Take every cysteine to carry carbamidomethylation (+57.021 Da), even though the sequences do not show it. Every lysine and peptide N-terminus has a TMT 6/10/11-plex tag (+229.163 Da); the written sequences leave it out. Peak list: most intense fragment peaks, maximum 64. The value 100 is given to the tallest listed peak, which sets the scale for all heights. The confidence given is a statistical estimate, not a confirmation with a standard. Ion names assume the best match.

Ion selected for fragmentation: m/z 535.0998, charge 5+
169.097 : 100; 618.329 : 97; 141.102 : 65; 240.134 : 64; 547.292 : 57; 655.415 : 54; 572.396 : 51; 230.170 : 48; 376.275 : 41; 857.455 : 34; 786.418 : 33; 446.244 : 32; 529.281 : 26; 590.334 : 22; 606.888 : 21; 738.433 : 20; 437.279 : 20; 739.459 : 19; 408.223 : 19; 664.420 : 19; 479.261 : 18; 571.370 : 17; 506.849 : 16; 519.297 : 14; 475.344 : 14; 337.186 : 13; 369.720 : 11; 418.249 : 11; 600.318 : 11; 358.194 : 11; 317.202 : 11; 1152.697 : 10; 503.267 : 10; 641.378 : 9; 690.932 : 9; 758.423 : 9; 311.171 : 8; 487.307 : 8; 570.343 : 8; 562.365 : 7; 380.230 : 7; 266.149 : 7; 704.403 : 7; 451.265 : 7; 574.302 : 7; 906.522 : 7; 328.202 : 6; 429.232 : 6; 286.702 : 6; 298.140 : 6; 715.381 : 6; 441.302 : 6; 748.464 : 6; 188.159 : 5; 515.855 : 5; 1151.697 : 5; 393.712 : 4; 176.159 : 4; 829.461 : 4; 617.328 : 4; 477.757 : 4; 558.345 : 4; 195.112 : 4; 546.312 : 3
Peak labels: 376.28 [y1] | 475.34 [y2] | 572.40 [y3] | 286.70 [y3^2+] | 704.40 [y8^2+] | 317.20 [b1] | 446.24 [b2] | 547.29 [b3] | 618.33 [b4] | 715.38 [b5] | 786.42 [b6] | 857.46 [b7] | 506.85 [y5-H3PO4^2+] | 571.37 [y6-H3PO4^2+] | 606.89 [y7-H3PO4^2+] | 655.42 [y8-H3PO4^2+] | 690.93 [y9-H3PO4^2+] | 739.46 [y10-H3PO4^2+] | 529.28 [b3-H2O] | 600.32 [b4-H2O] | 418.25 [a2] | 519.30 [a3] | 590.33 [a4] | 758.42 [a6] | 829.46 [a7] | 141.10 [internal AP-CO] | 169.10 [internal AP] | 240.13 [internal APA] | 266.15 [internal PAP] | 298.14 [internal PAE] | 311.17 [internal APAA] | 337.19 [internal PAAP] | 408.22 [internal PAAPA] | 479.26 [internal PAAPAA] | 487.31 [internal EK] | 558.35 [internal AEK] | 230.17 [cleaved tag]
Top hit: SETAPAAPAAPAPAEKT[Phospho]PVK [99%]
Mods: phosphorylation on T17
Molecular formula: C108[13C]12H199N25[15N]3O37P
Monoisotopic mass: 2670.4602 Da
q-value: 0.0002
Protein: Histone H1.4 (H1-4, P10412)
Precursor neutral mass: 2670.463 Da
Order not fixed by the main ion series: P8-A12, P13-T17

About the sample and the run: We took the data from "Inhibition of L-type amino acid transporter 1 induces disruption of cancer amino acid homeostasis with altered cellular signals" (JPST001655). This one is from Homo sapiens. Sample details: material: biliary tract cancer cells; strain: KKU-213; time: 30 min; extract: Fe(III)-IMAC phosphopeptide enrichment. Digestion was done with trypsin. Source instrument: Q Exactive.